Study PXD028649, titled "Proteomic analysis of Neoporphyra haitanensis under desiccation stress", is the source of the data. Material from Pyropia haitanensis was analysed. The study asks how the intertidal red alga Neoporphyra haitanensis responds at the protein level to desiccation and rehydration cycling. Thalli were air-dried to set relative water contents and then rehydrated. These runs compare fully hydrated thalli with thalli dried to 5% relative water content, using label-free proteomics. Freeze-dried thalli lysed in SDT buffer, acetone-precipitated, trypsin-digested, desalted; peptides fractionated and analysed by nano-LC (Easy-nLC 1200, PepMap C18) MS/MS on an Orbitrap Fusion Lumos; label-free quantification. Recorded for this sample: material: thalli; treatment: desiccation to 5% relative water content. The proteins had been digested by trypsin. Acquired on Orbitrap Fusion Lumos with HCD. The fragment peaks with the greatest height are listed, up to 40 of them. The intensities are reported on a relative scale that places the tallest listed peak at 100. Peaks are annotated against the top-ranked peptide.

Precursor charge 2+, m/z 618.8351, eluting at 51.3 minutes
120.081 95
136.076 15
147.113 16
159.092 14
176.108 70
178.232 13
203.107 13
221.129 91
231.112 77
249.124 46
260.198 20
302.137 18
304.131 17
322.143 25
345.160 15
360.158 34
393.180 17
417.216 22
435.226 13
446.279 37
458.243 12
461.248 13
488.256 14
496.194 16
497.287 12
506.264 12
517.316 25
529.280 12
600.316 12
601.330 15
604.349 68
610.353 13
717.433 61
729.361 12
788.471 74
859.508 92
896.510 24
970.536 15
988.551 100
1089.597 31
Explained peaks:
120.081,imm F
147.113,y1
159.092,imm W
221.129,a2
231.112,b2-18
249.124,b2
260.198,y2
302.137,int(TEA)
345.160,int(SAW)
360.158,b3-18
446.279,y3
458.243,int(LSAW)
517.316,y4
604.349,y5
717.433,y6
788.471,y7
859.508,y8
970.536,y9-18
988.551,y9
1089.597,y10
Best hit: FTEAALSAWIK, very high
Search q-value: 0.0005
Protein: Uncharacterized protein (I4F81_003466, A0ACC3BSA1)
Location: 970-980
Residues whose order the peaks leave open: none